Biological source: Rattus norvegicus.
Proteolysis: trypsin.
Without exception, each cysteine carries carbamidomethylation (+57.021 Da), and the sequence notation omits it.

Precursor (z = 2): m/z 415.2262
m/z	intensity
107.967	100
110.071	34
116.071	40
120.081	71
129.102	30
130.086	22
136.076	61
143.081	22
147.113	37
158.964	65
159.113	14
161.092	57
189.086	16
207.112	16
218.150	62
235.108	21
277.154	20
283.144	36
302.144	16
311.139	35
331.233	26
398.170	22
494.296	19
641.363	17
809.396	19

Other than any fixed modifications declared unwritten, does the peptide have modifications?
No modifications to list.

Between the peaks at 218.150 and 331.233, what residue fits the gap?
A gap of 113.083 fits leucine or isoleucine (L/I), residue mass 113.084.

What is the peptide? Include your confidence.
TSFYLAK
Probability: 99%
Runners-up: none

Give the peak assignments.
147.113 -> y1; 218.150 -> y2; 331.233 -> y3; 494.296 -> y4; 641.363 -> y5; 189.086 -> b2; 129.102 -> y1-18; 130.086 -> y1-17; 161.092 -> a2; 207.112 -> internal SF-28; 235.108 -> internal SF; 277.154 -> internal YL; 283.144 -> internal FY-28; 311.139 -> internal FY; 398.170 -> internal SFY; 120.081 -> immonium F; 136.076 -> immonium Y

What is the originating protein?
Gamma-glutamyl hydrolase (Ggh, Q62867), residues 266 to 272.